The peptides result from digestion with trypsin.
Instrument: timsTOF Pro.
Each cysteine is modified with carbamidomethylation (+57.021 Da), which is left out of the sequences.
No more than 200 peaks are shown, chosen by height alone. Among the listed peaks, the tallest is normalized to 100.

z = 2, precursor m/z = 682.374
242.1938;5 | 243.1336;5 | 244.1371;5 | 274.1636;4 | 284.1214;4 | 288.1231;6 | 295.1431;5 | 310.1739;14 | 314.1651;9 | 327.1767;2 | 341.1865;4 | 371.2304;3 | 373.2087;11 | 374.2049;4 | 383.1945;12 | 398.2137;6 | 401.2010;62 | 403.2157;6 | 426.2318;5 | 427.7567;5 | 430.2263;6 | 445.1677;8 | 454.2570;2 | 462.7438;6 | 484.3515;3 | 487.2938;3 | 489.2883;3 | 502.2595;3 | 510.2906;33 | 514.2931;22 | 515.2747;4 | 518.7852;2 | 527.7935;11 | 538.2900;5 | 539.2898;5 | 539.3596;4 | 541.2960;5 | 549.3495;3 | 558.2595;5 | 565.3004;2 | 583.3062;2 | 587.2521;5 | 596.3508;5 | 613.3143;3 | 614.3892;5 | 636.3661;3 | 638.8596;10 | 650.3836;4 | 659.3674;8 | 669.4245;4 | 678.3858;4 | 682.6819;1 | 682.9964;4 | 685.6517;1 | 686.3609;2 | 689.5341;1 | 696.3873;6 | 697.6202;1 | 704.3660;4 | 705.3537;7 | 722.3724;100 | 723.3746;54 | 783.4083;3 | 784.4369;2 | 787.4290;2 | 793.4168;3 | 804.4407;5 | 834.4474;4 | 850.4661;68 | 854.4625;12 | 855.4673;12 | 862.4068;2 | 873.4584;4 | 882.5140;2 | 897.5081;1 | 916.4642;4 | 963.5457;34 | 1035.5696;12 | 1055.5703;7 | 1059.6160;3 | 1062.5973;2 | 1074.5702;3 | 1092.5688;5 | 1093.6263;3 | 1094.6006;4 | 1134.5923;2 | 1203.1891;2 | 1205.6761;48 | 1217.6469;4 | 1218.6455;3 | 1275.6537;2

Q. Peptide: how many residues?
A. It contains 12 residues.

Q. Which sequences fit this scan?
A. SALEIKPDISYK
ID confidence: 99%

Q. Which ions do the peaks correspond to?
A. 243.1336 [internal-LE], 310.1739 [y2], 371.2304 [internal-EIK], 373.2087 [a4], 383.1945 [b4-H2O], 401.2010 [b4], 510.2906 [y4], 514.2931 [b5], 518.7852 [b10-H2O++], 527.7935 [b10++], 538.2900 [y9-NH3++], 638.8596 [y11++], 704.3660 [y6-H2O], 705.3537 [y6-NH3], 722.3724 [y6], 723.3746 [y6 isotope], 850.4661 [y7], 854.4625 [b8], 855.4673 [b8 isotope], 963.5457 [y8], 1074.5702 [y9-H2O], 1205.6761 [y10], 1217.6469 [b11], 1218.6455 [b11 isotope]

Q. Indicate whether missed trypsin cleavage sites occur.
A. There are none.

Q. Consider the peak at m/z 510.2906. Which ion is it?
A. It is y4 at m/z 510.2906: the last 4 residues (ISYK), charge 1+.